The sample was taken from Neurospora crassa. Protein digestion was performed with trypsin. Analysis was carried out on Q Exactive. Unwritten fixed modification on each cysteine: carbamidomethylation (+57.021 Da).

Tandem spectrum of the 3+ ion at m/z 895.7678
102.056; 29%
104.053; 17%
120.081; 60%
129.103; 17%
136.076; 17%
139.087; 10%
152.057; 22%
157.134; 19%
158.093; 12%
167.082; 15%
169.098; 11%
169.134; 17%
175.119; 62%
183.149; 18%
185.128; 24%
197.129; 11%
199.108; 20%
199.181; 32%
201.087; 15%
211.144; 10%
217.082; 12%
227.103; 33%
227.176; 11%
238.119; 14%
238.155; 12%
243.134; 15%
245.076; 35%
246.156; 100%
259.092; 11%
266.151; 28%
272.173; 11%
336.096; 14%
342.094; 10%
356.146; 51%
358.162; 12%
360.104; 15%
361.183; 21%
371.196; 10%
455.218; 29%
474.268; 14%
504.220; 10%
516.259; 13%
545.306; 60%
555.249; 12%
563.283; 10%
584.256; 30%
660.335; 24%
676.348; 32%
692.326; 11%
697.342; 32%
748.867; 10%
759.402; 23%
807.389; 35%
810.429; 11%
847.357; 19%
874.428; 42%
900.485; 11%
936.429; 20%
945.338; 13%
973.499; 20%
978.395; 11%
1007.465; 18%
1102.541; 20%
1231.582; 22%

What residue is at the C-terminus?
Arginine, symbol R.

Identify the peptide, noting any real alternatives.
IIPEEVELPAS(+79.97)PVEEVDVDELQR (0.99)

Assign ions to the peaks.
102.06 -> immonium E, 158.09 -> y1-NH3, 175.12 -> y1, 199.18 -> a2, 227.18 -> b2, 336.10 -> int. PAS(+79.97), 356.15 -> int. PEE, 358.16 -> int. EEV, 371.20 -> y6-H2O(2+), 455.22 -> int. PEEV, 545.31 -> y4, 584.26 -> int. PEEVE, 660.34 -> y5, 697.34 -> int. PEEVEL, 748.87 -> y13-H3PO4(2+), 759.40 -> y6, 810.43 -> b7, 874.43 -> y7, 973.50 -> y8, 1102.54 -> y9, 1231.58 -> y10

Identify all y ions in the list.
y1, y4, y5, y6, y7, y8, y9 and y10.

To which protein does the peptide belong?
Involucrin repeat protein (NCU02793, V5IRA6), residues 7504 to 7526.